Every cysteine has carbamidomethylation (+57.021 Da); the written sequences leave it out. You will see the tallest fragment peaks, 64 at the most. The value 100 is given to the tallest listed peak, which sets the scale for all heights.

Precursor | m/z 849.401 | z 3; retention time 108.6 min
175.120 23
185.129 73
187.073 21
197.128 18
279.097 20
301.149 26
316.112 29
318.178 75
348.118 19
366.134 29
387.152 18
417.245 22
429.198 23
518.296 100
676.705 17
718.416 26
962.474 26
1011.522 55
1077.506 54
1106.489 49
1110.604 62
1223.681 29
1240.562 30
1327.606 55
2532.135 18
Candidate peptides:
- YDSVGGVLDAEISYDEDSITVNGK (confidence 90%)
Mods: none; Calculated mass: 2545.1708 Da; Explained intensity: 66%; Bond coverage: 11 of 23; Protein match: Type I glyceraldehyde-3-phosphate dehydrogenase (gap, A0ACD4B9X8); Residues whose order the peaks leave open: Y1-D2, V4-E11, E16-D17, S18-I19, N22-K24
Fragment matches: int(DA) 187.073, b2 279.097, y3-17 301.149, int(DAE) 316.112, y3 318.178, b3-18 348.118, b3 366.134, y4 417.245, int(LDAE) 429.198, y5 518.296, y7 718.416, y9 962.474, y10 1077.506, b11 1106.489, y11 1240.562, y12 1327.606

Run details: Species sampled: Microbacterium sp. The sample: strain: Viu2A. Protein cleavage by trypsin. MS/MS acquired on Q Exactive HF.